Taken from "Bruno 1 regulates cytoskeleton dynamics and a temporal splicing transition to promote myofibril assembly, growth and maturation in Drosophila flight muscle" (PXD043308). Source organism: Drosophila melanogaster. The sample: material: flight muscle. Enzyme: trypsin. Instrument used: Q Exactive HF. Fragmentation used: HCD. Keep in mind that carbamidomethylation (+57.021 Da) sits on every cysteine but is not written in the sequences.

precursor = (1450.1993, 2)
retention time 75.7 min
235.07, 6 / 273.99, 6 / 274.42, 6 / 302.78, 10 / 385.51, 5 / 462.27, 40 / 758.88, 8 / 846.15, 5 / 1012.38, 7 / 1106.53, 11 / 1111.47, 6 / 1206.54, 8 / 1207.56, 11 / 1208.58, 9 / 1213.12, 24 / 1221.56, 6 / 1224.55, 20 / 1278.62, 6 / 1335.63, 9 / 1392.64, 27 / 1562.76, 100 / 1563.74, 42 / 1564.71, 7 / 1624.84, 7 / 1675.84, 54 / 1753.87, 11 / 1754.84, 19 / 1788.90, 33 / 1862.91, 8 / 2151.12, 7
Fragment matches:
- 462.27: y4
- 1012.38: b9
- 1106.53: y11
- 1111.47: b10
- 1206.54: b11-H2O
- 1207.56: y12
- 1224.55: b11
- 1278.62: y13
- 1335.63: y14
- 1392.64: y15
- 1562.76: y17
- 1675.84: y18
- 1788.90: y19
Shortlist: {"SLM(ox)SGEEFDVLIIGGGATGAGCALDSVTR": "high"}
Formula: C121H199N33O45S2 | Monoisotopic mass: 2898.3739 Da | Intensity explained: 64% | Backbone bonds with an ion: 10 of 28 | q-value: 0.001 | Species: Drosophila melanogaster | Observed mass: 2898.384 Da | Order taken from the database: S1-D9, I13-G14, G19-D25, S26-R29